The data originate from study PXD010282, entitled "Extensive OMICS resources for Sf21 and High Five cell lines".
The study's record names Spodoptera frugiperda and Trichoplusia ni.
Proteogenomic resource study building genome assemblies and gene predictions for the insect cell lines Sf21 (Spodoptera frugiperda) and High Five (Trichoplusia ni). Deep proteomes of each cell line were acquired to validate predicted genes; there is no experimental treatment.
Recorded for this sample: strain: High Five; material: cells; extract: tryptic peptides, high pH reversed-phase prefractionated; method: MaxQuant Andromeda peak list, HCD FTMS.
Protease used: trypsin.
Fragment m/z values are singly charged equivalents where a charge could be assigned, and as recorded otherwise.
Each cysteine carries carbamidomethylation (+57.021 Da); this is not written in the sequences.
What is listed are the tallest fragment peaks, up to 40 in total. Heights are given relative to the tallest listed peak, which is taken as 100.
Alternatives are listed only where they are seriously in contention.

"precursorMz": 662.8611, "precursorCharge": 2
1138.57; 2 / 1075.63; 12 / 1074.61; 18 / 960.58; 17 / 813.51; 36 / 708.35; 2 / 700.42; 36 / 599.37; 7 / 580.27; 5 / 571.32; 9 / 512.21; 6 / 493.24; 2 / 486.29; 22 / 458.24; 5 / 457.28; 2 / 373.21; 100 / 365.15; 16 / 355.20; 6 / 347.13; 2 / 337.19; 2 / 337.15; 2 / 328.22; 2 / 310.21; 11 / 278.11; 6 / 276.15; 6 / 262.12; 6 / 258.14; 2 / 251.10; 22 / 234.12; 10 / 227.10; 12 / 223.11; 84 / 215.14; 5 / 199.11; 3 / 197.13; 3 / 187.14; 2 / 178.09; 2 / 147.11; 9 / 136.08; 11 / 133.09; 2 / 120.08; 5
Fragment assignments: {"120.08": "Imm-F", "136.08": "Imm-Y", "147.11": "y1", "187.14": "int. LT-CO", "197.13": "int. LT-H2O", "199.11": "int. PE-CO", "215.14": "int. LT", "223.11": "a2", "227.10": "int. PE", "234.12": "int. NF-CO", "251.10": "b2", "258.14": "y2-H2O", "262.12": "int. NF", "276.15": "y2", "278.11": "int. YN", "310.21": "int. LTL-H2O", "328.22": "int. LTL", "337.15": "a3", "347.13": "b3-H2O", "355.20": "y3-H2O", "365.15": "b3", "373.21": "y3", "486.29": "y4", "512.21": "b4", "599.37": "y5", "700.42": "y6", "813.51": "y7", "960.58": "y8", "1074.61": "y9"}
Candidate: SYNFLTLLPEK
Confidence in the match: confident, 99%
Mods: none; Monoisotopic mass: 1323.7075 Da; Cleavages seen: 9 of 10; Protein's organism: Trichoplusia ni; Measured neutral mass: 1323.708 Da; Stretches of unproven order: S1-Y2